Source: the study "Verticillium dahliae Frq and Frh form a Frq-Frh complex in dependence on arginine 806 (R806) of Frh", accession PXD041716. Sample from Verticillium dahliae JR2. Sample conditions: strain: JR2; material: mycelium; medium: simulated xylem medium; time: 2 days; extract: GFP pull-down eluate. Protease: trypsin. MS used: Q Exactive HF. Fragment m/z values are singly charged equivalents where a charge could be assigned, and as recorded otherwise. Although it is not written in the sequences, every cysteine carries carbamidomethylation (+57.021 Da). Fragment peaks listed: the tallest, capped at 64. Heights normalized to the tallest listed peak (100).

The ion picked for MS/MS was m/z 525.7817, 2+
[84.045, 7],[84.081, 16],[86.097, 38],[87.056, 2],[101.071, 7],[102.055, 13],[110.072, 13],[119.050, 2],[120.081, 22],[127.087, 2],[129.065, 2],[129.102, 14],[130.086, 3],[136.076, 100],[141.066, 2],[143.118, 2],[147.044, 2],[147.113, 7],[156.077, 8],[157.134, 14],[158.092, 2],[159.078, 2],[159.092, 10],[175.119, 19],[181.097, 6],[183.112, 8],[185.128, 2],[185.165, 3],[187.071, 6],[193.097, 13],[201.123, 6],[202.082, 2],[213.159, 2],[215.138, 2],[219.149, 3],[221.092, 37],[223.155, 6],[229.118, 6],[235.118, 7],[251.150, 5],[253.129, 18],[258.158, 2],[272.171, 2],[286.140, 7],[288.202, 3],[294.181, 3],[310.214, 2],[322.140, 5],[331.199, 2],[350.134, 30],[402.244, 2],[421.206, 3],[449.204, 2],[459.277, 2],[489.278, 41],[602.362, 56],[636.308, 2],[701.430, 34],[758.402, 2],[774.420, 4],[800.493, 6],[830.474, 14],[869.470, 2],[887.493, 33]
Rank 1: YGEVLSNLR (prob. 0.99)
Explained intensity: 71%
Protein's organism: Verticillium dahliae
Precursor neutral mass: 1049.549 Da
Order not shown by the fragments: none
Matched peaks:
136.076  imm. Y
602.362  y5+
489.278  y4+
86.097  imm. L/I
221.092  b2+
701.430  y6+
887.493  y8+
350.134  b3+
175.119  y1+
830.474  y7+
102.055  imm. E
193.097  a2+
183.112  internal-LS-H2O
84.045  imm. E-H2O
286.140  internal-GEV
201.123  internal-LS
187.071  internal-GE
229.118  internal-EV
322.140  a3+
288.202  y2+
421.206  a4+
185.165  internal-VL-CO
449.204  b4+
402.244  y3+
159.078  internal-GE-CO
87.056  imm. N
213.159  internal-VL
202.082  internal-SN
158.092  y1-NH3+